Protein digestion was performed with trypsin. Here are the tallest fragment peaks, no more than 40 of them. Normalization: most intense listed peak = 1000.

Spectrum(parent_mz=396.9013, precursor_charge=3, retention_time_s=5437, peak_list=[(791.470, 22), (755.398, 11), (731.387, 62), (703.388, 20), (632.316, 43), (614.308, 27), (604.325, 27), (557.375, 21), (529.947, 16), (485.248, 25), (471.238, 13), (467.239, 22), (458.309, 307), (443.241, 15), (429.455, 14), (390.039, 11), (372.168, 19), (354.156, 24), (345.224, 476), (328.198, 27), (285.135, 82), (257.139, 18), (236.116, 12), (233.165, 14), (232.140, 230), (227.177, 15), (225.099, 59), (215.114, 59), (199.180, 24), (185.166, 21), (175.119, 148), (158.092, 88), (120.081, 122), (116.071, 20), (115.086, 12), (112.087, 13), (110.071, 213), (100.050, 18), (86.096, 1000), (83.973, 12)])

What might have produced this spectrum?
LFHSFVILGR (0.99)

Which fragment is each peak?
y1+ 175.12 | y2+ 232.14 | y3+ 345.22 | y4+ 458.31 | y5+ 557.38 | y7+ 791.47 | b4+ 485.25 | b5+ 632.32 | b6+ 731.39 | y1-NH3+ 158.09 | y2-NH3+ 215.11 | y3-NH3+ 328.20 | b4-H2O+ 467.24 | b5-H2O+ 614.31 | a2+ 233.17 | a5+ 604.33 | a6+ 703.39 | internal-IL-CO 199.18 | internal-HS 225.10 | internal-IL 227.18 | internal-FH-CO 257.14 | internal-FH 285.14 | internal-FHS-H2O 354.16 | internal-FHS 372.17 | internal-HSFV 471.24 | imm(L/I) 86.10 | imm(H) 110.07 | imm(R-NH3) 112.09 | imm(F) 120.08

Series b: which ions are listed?
b4, b5 and b6.

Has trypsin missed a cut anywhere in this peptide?
None.

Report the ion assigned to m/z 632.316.
The ion b5+ gives the peak at m/z 632.316; it corresponds to the first 5 residues (LFHSF), charge 1+.

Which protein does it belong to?
Aspartate ammonia-lyase (aspA, P56149, Helicobacter pylori), residues 367 to 376.